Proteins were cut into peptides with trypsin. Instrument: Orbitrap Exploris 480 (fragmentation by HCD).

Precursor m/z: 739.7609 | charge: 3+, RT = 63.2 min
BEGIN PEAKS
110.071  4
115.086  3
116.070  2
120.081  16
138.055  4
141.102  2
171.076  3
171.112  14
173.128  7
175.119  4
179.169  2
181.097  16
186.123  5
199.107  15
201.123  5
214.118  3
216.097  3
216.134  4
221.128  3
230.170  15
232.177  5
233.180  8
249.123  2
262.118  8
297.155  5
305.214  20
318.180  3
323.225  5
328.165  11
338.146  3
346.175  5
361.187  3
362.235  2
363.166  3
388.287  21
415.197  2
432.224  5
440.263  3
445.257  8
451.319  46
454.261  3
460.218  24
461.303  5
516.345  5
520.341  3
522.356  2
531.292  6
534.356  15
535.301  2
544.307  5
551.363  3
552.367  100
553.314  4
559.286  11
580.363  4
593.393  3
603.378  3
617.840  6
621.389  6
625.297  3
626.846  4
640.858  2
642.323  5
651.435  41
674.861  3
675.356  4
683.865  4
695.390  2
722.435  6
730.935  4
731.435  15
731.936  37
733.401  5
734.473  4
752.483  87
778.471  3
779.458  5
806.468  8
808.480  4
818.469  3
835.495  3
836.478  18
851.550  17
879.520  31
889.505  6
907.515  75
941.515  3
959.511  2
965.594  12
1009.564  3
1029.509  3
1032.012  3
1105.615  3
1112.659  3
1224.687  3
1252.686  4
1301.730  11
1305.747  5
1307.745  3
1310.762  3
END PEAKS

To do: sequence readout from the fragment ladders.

At charge 3+, a precursor m/z of 739.7609 gives a neutral mass of 2216.261 Da.

The y series goes from the C-terminus, and its starting value is water plus a proton (19.018):
y1 451.319: +432.301 = K(+304.21)
y2 552.367: +101.048 = T
y3 651.435: +99.068 = V
y4 752.483: +101.048 = T
y5 851.550: +99.067 = V
y6 965.594: +114.044 = N
y7 1112.659: +147.065 = F
y9 1310.762: +198.103 = tentatively P + T, order unknown
The gap from the last y ion to the whole peptide (MH+) is 906.51, which corresponds to a stretch that the mass alone does not identify

From the N-terminus, the b series, with one proton (1.007) as its origin:
b2 534.356: +533.349 = tentatively K(+304.21) + T, order unknown
b3 621.389: +87.033 = S
b4 722.435: +101.046 = T
b5 779.458: +57.023 = G
b6 836.478: +57.020 = G
b7 907.515: +71.037 = A
b9 1105.615: +198.100 = tentatively P + T, order unknown
b10 1252.686: +147.071 = F

Result: <gap 533.349>STGGA<gap 198.100>FNVTVTK[TMTpro], incomplete where a mass is shown.

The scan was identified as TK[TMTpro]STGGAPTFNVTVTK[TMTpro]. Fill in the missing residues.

TK[TMTpro] accounts for the 533.349 gap (calc. 533.350).
PT accounts for the 198.100 gap (calc. 198.100).
The peptide's calculated mass is 2216.266 Da.

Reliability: high
Fragment assignments: 451.319: y1 +K[TMTpro], 552.367: y2 +T, 651.435: y3 +V, 752.483: y4 +T, 851.550: y5 +V, 965.594: y6 +N, 1112.659: y7 +F, 1310.762: y9 +PT, 534.356: b2 +TK[TMTpro], 621.389: b3 +S, 722.435: b4 +T, 779.458: b5 +G, 836.478: b6 +G, 907.515: b7 +A, 454.261: b7^2+, 1105.615: b9 +PT, 553.314: b9^2+, 1252.686: b10 +F, 626.846: b10^2+, 683.865: b11^2+ +N, 733.401: b12^2+ +V, 734.473: y4-H2O, 516.345: b2-H2O, 603.378: b3-H2O, 818.469: b6-H2O, 889.505: b7-H2O, 445.257: b7-H2O^2+, 544.307: b9-H2O^2+, 617.840: b10-H2O^2+, 674.861: b11-H2O^2+, 675.356: b11-NH3^2+, 593.393: a3, 808.480: a6, 879.520: a7, 1224.687: a10, 171.112: internal-PT-CO, 173.128: internal-VT-CO, 181.097: internal-PT-H2O, 186.123: internal-NV-CO, 199.107: internal-PT, 201.123: internal-VT, 214.118: internal-NV, 216.097: internal-TGG, 221.128: internal-TF-CO, 249.123: internal-TF, 262.118: internal-FN, 328.165: internal-PTF-H2O, 346.175: internal-PTF, 361.187: internal-FNV, 363.166: internal-TFN, 460.218: internal-PTFN, 520.341: internal-K[TMTpro]S, 559.286: internal-PTFNV, 120.081: Imm-F, 305.214: cleaved tag